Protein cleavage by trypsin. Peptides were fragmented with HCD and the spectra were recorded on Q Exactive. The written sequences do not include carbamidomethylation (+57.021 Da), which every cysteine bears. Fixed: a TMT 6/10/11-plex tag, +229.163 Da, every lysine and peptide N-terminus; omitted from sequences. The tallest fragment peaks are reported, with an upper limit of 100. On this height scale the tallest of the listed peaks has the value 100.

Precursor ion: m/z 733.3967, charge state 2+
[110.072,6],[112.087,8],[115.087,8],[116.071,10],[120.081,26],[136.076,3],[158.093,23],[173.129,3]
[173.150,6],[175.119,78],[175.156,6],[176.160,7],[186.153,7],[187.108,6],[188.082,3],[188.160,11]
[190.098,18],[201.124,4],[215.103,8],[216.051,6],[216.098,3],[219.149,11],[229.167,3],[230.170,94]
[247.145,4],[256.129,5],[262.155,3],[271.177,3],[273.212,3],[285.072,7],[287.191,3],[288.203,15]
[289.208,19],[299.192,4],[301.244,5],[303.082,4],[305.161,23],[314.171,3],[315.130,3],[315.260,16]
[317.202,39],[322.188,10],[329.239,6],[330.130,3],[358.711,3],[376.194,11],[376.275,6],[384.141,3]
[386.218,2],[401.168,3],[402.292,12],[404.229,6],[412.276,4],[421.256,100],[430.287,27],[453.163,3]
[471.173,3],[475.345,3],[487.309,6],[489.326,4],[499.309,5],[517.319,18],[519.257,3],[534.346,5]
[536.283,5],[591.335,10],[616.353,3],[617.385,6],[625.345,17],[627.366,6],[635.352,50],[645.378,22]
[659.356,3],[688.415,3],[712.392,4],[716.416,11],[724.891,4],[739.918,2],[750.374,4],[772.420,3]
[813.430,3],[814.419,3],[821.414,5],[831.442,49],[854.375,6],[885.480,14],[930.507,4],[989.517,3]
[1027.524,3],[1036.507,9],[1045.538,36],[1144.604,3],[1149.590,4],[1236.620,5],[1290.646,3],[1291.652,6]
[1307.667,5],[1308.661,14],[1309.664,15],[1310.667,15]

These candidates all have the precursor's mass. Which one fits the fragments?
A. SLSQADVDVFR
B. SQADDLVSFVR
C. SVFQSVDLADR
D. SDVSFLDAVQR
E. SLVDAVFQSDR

A, sequence SLSQADVDVFR. Looking at matched b and y ions, we get 18 for A, 6 for B, 4 for C, 4 for D and 7 for E.

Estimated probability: 99%
Fragment annotation: 112.09: imm(R-NH3), 120.08: imm(F), 158.09: y1-NH3+, 173.13: LS-CO internal, 175.12: y1+, 187.11: DV-CO internal, 201.12: LS internal, 215.10: DV internal, 216.10: SQ internal, 219.15: VF-CO internal, 230.17: cleaved tag, 247.15: VF internal, 289.21: a1+, 305.16: y2-NH3+, 314.17: VDV internal, 315.13: QAD internal, 317.20: b1+, 322.19: y2+, 330.13: DVD internal, 401.17: ADVD internal, 402.29: a2+, 404.23: y3-NH3+, 412.28: b2-H2O+, 421.26: y3+, 430.29: b2+, 489.33: a3+, 499.31: b3-H2O+, 517.32: b3+, 519.26: y4-NH3+, 536.28: y4+, 617.39: a4+, 627.37: b4-H2O+, 635.35: y5+, 645.38: b4+, 688.42: a5+, 716.42: b5+, 750.37: y6+, 813.43: b6-H2O+, 814.42: b6-NH3+, 821.41: y7+, 831.44: b6+, 930.51: b7+, 1027.52: b8-H2O+, 1036.51: y9+, 1045.54: b8+, 1144.60: b9+, 1149.59: y10+